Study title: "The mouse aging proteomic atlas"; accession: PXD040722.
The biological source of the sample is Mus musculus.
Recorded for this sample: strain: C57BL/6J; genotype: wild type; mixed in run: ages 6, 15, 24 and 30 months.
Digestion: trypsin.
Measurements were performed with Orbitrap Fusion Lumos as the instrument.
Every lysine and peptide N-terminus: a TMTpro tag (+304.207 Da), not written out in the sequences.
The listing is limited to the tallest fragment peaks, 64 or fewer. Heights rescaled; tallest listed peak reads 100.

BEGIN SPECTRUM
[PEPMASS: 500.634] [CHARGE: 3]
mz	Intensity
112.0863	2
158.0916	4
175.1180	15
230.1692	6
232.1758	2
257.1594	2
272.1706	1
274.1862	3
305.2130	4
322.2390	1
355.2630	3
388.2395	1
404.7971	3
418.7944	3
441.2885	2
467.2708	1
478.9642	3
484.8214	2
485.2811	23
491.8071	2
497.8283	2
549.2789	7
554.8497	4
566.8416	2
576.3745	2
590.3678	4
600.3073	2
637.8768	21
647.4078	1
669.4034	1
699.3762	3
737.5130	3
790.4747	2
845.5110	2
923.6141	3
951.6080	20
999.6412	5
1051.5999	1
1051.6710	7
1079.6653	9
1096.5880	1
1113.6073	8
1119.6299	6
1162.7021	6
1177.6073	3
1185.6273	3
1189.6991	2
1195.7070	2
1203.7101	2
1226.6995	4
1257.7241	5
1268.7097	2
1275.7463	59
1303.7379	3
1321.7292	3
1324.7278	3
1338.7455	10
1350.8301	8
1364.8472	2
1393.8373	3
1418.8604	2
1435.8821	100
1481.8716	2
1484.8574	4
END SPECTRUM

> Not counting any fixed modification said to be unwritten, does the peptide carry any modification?
Yes. To be listed: oxidation on M5.

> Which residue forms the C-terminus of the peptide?
Arginine, R.

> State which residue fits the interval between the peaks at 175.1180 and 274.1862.
Taking the difference yields 99.0682, in agreement with valine (V), residue mass 99.0684.

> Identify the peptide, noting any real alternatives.
KVDQM[Oxidation]VR
How sure: 99%

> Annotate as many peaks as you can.
m/z 112.09: imm. R-NH3
m/z 158.09: y1-NH3
m/z 175.12: y1
m/z 257.16: y2-NH3
m/z 274.19: y2
m/z 305.21: whole tag
m/z 418.79: b2²⁺
m/z 485.28: y4-CH4SO
m/z 549.28: y4
m/z 600.31: y5-CH4SO
m/z 699.38: y6-CH4SO
m/z 737.51: b1
m/z 923.61: a3
m/z 951.61: b3
m/z 1051.67: a4
m/z 1079.67: b4
m/z 1162.70: b5-CH4SO
m/z 1226.70: b5

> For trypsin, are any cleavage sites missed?
Yes, 1: after K1.

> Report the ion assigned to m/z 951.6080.
Assignment for m/z 951.6080: b3, i.e. the first 3 residues (KVD), charge 1+.

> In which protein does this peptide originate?
Lysosomal alpha-mannosidase (Man2b1, O09159), residues 521 to 527.

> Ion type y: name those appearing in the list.
y1, y2 and y4.